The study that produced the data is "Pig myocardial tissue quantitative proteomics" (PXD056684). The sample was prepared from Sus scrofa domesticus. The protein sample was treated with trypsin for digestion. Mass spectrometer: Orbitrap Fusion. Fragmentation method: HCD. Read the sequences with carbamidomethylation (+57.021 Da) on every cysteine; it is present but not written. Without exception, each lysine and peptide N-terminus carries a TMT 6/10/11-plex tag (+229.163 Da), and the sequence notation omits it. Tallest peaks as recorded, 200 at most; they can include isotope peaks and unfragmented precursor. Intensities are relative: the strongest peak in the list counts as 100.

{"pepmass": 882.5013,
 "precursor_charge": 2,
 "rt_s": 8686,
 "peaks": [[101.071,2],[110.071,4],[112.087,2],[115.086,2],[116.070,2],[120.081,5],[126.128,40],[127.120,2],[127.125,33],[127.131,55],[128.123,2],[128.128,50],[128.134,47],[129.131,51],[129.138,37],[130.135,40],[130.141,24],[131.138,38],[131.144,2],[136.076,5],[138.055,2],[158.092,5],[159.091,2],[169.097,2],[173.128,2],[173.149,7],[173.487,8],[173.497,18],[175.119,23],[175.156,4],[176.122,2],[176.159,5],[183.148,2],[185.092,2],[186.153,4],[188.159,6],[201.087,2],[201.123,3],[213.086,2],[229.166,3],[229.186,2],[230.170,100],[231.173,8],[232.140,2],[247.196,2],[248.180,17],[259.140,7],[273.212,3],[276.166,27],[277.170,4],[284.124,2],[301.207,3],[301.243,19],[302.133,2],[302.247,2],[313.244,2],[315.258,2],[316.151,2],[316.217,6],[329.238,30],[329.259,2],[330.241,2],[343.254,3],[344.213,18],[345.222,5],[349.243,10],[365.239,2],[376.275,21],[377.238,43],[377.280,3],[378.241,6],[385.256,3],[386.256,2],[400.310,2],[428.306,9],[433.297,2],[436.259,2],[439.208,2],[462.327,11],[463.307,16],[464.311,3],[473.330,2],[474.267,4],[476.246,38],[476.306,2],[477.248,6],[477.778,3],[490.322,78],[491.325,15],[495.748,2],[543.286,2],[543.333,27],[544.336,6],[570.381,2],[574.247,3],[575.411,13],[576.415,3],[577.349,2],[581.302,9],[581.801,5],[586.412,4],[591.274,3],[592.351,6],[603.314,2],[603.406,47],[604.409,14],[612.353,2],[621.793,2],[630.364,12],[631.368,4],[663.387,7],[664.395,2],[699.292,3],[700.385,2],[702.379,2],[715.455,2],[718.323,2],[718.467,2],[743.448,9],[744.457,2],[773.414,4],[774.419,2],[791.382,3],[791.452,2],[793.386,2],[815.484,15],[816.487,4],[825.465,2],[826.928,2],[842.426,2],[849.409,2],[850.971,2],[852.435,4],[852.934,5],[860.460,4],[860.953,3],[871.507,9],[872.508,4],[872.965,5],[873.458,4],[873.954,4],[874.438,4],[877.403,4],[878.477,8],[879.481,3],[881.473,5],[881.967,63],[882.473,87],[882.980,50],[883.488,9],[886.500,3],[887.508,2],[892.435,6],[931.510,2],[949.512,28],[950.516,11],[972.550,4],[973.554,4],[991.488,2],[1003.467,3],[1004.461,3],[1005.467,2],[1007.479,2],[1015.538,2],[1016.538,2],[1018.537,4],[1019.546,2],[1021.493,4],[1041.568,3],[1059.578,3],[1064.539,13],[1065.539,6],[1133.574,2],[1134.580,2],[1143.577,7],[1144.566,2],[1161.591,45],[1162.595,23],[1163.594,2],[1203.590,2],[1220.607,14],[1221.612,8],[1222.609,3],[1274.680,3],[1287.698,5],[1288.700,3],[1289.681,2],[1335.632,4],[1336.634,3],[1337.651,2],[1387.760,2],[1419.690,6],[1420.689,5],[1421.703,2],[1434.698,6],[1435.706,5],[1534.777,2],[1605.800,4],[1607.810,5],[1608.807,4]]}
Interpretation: FLIPN[Deamidated]ASQAESK [firm]
Mass error: +0.5 ppm | Bond coverage: 11 of 11 | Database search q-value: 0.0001 | Precursor neutral mass: 1762.988 Da
Fragment annotation: y1 = 376.28, y2 = 463.31, y3 = 592.35, y4 = 663.39, y5 = 791.45, y6 = 878.48, y7 = 949.51, y8 = 1064.54, y9 = 1161.59, y9²⁺ = 581.30, y10 = 1274.68, y11 = 1387.76, b1 = 377.24, b2 = 490.32, b3 = 603.41, b5 = 815.48, b7 = 973.55, y6-H2O = 860.46, y7-H2O = 931.51, y9-H2O = 1143.58, y9-NH3 = 1144.57, a1 = 349.24, a2 = 462.33, a3 = 575.41, internal PN[Deamidated]A = 284.12, Q immonium = 101.07, F immonium = 120.08, whole tag = 230.17, reporter = 126.13, reporter = 127.12, reporter = 127.13, reporter = 127.13, reporter = 128.12, reporter = 128.13, reporter = 128.13, reporter = 129.13, reporter = 129.14, reporter = 130.14, reporter = 130.14, reporter = 131.14, reporter = 131.14, whole tag isotope = 231.17, y1 isotope = 377.28, b1 isotope = 378.24, y2 isotope = 464.31, b2 isotope = 491.33, a3 isotope = 576.42, y9²⁺ isotope = 581.80, b3 isotope = 604.41, y4 isotope = 664.40, b5 isotope = 816.49, y6 isotope = 879.48, y7 isotope = 950.52, y8 isotope = 1065.54, y9 isotope = 1162.60, y9 2nd isotope = 1163.59